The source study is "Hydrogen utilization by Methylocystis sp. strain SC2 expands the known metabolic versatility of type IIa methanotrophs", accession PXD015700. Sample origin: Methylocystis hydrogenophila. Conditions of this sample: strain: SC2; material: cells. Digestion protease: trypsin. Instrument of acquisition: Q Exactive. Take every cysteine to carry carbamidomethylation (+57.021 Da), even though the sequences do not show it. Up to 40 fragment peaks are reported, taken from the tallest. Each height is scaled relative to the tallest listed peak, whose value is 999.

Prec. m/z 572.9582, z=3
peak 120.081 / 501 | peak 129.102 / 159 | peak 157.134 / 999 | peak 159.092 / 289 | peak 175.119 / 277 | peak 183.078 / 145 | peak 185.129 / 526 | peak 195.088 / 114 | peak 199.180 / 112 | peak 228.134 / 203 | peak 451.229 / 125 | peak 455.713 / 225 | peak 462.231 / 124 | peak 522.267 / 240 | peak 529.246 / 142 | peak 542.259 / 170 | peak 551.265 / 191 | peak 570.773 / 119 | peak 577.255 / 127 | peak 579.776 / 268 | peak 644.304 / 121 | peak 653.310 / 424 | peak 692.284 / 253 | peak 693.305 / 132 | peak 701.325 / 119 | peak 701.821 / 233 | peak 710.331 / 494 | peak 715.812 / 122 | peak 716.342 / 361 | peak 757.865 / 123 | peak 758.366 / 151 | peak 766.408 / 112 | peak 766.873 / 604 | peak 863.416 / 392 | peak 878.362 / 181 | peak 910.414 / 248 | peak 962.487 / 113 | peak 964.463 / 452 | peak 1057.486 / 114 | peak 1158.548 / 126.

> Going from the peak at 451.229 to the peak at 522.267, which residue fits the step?
Gap 71.038: alanine (A), residue mass 71.037.

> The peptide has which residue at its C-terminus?
Residue: arginine (R).

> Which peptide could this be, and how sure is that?
ALLNFGHTFGHAFER - 0.99

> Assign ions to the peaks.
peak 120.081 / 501 [immonium F] | peak 129.102 / 159 [?] | peak 157.134 / 999 [a2+] | peak 159.092 / 289 [?] | peak 175.119 / 277 [y1+] | peak 183.078 / 145 [?] | peak 185.129 / 526 [b2+] | peak 195.088 / 114 [internal GH] | peak 199.180 / 112 [?] | peak 228.134 / 203 [internal LN] | peak 451.229 / 125 [y3+] | peak 455.713 / 225 [?] | peak 462.231 / 124 [?] | peak 522.267 / 240 [y4+] | peak 529.246 / 142 [?] | peak 542.259 / 170 [y9-H2O++] | peak 551.265 / 191 [y9++] | peak 570.773 / 119 [y10-H2O++] | peak 577.255 / 127 [?] | peak 579.776 / 268 [y10++] | peak 644.304 / 121 [y11-H2O++] | peak 653.310 / 424 [y11++] | peak 692.284 / 253 [?] | peak 693.305 / 132 [?] | peak 701.325 / 119 [y12-H2O++] | peak 701.821 / 233 [y12-NH3++] | peak 710.331 / 494 [y12++] | peak 715.812 / 122 [?] | peak 716.342 / 361 [y6+] | peak 757.865 / 123 [y13-H2O++] | peak 758.366 / 151 [y13-NH3++] | peak 766.408 / 112 [?] | peak 766.873 / 604 [y13++] | peak 863.416 / 392 [y7+] | peak 878.362 / 181 [?] | peak 910.414 / 248 [?] | peak 962.487 / 113 [?] | peak 964.463 / 452 [y8+] | peak 1057.486 / 114 [?] | peak 1158.548 / 126 [y10+].

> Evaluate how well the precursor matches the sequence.
The expected m/z is 572.9584, making the error -0.3 ppm.

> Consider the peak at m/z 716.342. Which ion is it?
m/z: 716.342 | Ion: y6+ | Description: the last 6 residues (GHAFER), charge 1+

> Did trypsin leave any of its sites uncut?
The peptide contains none.